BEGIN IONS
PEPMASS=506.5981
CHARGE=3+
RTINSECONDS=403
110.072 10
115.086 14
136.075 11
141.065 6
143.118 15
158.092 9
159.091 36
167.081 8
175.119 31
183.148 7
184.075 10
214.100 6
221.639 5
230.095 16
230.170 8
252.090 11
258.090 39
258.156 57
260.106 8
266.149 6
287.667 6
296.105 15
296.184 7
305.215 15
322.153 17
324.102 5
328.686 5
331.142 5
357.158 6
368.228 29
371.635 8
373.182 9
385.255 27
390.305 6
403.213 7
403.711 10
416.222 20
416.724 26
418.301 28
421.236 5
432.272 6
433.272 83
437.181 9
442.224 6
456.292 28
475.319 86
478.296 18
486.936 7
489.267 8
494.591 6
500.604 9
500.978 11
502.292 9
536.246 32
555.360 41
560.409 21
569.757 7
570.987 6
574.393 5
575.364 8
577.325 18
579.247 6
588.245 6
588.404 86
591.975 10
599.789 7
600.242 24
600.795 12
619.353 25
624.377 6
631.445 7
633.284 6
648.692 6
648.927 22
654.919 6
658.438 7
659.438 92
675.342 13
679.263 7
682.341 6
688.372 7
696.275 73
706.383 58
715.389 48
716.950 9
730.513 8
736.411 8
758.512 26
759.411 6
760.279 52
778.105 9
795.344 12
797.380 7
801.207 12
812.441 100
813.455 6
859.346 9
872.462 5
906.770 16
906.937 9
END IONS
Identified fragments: y1 +R 175.119, y2 +M[Oxidation] 322.153, y3 +D 437.181, y4 +Y 600.242, y5 +C[Carbamidomethyl] 760.279, y6 +V 859.346, b1 +[TMTpro]-I 418.301, b2 +G 475.319, b3 +L 588.404, b4 +A 659.438, b5 +V 758.512, y1-NH3 158.092, y2-CH4SO 258.156, y3-CH4SO 373.182, y4-CH4SO 536.246, y5-CH4SO 696.275, y5-H2O++ 371.635, y6-CH4SO 795.344, a1 390.305, a3 560.409, a4 631.445, a5 730.513, internal AVC[Carbamidomethyl] 331.142, immonium Y 136.075, whole tag 305.215
Candidate: [TMTpro]-IGLAVC[Carbamidomethyl]YDM[Oxidation]R, 99%
Modified residues: a TMTpro tag on the N-terminus, carbamidomethylation on C6 and oxidation on M9; Elemental formula: C59[13C]7H109N15[15N]2O19S2; Calculated mass: 1516.7703 Da; Bond coverage: 9 of 9; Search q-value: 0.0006; Source protein: Deaminated glutathione amidase (NIT1, Q86X76); Protein positions: 198-207; Species: Homo sapiens; Measured neutral mass: 1516.772 Da; Order not shown by the fragments: none
Probably co-isolated: [TMTpro]-QWSPC[Carbamidomethyl]VAPLR, charge 3, m/z 506.61; its peaks: y3 385.255, y4 456.292, y5 555.360, b2 619.353, b3 706.383, y6 715.389, y7 812.441

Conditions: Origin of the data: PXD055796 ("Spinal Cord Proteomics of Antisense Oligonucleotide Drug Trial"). The sample originates from Homo sapiens. Recorded for this sample: run type: fraction series; material: spinal cord tissue; extract: high-pH reversed-phase peptide fraction; fraction: 05. Digested with trypsin. Fragment spectra were generated by HCD and measured on Orbitrap Astral.